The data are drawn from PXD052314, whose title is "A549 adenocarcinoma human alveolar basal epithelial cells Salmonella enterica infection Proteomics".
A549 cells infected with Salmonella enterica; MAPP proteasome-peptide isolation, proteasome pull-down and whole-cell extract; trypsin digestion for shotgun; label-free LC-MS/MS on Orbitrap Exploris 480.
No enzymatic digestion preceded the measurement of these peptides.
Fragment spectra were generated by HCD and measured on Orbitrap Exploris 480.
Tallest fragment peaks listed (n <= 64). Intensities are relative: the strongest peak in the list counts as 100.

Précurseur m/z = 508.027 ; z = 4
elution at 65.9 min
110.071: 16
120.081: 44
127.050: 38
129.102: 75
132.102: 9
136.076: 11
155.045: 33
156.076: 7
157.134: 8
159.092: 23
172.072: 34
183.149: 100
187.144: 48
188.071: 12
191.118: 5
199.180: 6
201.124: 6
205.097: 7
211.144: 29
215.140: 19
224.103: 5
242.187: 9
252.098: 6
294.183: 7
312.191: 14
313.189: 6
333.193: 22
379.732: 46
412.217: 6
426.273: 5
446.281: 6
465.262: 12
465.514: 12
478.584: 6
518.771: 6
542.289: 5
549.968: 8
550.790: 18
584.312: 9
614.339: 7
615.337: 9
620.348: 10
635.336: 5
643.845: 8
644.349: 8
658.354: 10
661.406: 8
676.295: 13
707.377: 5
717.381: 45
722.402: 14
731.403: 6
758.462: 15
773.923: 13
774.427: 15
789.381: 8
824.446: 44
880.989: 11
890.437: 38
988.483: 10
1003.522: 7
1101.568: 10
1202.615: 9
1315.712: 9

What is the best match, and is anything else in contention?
{"GNPITIFQERDPSKIKW": "almost certain"}

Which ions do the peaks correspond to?
- imm(F), 120.08
- b2-NH3, 155.05
- imm(W), 159.09
- b2, 172.07
- y1, 205.10
- b3-NH3, 252.10
- internal-PIT-H2O, 294.18
- internal-PIT, 312.19
- internal-PSK, 313.19
- y2, 333.19
- y6++, 379.73
- internal-PSKI, 426.27
- y3, 446.28
- y15++++, 465.26
- y15++++ isotope, 465.51
- y11+++, 478.58
- y13+++, 549.97
- y10-NH3++, 635.34
- y10++, 643.85
- y10++ isotope, 644.35
- y5, 661.41
- y11++, 717.38
- y6, 758.46
- y12++, 773.92
- y12++ isotope, 774.43
- y13++, 824.45
- y14++, 880.99